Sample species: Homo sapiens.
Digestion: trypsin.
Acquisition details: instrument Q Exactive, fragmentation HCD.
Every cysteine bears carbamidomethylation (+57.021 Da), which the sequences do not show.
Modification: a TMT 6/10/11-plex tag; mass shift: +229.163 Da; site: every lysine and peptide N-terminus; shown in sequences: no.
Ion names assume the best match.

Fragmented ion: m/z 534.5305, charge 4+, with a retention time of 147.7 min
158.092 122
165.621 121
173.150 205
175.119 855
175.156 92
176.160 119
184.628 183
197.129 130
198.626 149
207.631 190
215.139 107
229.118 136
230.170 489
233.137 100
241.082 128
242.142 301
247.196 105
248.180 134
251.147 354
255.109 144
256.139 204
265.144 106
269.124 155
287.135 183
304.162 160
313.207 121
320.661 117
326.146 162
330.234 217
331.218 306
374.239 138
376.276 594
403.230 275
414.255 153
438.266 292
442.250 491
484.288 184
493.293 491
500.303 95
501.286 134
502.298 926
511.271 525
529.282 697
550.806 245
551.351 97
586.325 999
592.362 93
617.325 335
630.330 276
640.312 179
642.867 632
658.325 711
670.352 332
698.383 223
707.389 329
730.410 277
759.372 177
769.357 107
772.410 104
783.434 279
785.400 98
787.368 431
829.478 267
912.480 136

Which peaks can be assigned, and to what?
* 175.119 = y1 +R
* 304.162 = y2 +E
* 403.230 = y3 +V
* 502.298 = y4 +V
* 617.325 = y5 +D
* 730.410 = y6 +L
* 829.478 = y7 +V
* 493.293 = y8²⁺ +R
* 550.806 = y9²⁺ +D
* 586.325 = y10²⁺ +A
* 642.867 = y11²⁺ +L
* 707.389 = y12²⁺ +E
* 158.092 = y1-NH3
* 287.135 = y2-NH3
* 484.288 = y4-H2O
* 698.383 = y12-H2O²⁺
* 442.250 = b2-CH4SO
* 529.282 = b3-CH4SO
* 658.325 = b4-CH4SO
* 787.368 = b5-CH4SO
* 230.170 = whole tag

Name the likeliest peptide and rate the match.
  M(ox)ESEELADRVLDVVER 90%

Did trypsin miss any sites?
Uncut after R9; total 1.

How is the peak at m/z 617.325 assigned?
m/z 617.325, ion y5, the last 5 residues (DVVER), charge 1+.

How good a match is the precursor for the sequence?
Error +7.0 ppm vs. calculated m/z 534.5267.

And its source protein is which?
Ectonucleoside triphosphate diphosphohydrolase 1 (ENTPD1, P49961), residues 139 to 154.